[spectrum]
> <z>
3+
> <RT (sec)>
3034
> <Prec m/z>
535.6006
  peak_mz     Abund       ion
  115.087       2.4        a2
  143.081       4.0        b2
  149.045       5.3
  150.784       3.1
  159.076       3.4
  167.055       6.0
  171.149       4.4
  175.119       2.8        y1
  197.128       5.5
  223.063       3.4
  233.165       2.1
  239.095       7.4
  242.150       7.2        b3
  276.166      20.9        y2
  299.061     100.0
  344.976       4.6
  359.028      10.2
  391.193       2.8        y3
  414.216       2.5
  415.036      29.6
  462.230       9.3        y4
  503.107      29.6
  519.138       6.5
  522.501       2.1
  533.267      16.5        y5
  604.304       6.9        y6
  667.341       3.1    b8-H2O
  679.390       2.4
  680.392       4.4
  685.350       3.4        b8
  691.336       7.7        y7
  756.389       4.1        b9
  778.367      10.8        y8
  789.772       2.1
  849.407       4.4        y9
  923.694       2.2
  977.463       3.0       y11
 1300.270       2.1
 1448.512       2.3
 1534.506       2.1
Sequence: AAVVDATGAASSAAADTR (99%)
Molecular formula: C64H109N21O27
Monoisotopic mass: 1603.7802 Da
Matched intensity: 31%
Backbone bonds with an ion: 13 of 17
Source protein: Uncharacterized protein (CHLRE_06g263250v5, A0A2K3DMT2)

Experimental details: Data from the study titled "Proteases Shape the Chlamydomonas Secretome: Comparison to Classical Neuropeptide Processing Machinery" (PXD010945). The sample was sourced from Chlamydomonas reinhardtii. The sample: material: soluble secretome of mating gametes; extract: SDS-PAGE gel slice, tryptic digest. The protease used was trypsin. Tandem mass spectra were obtained on Orbitrap Fusion.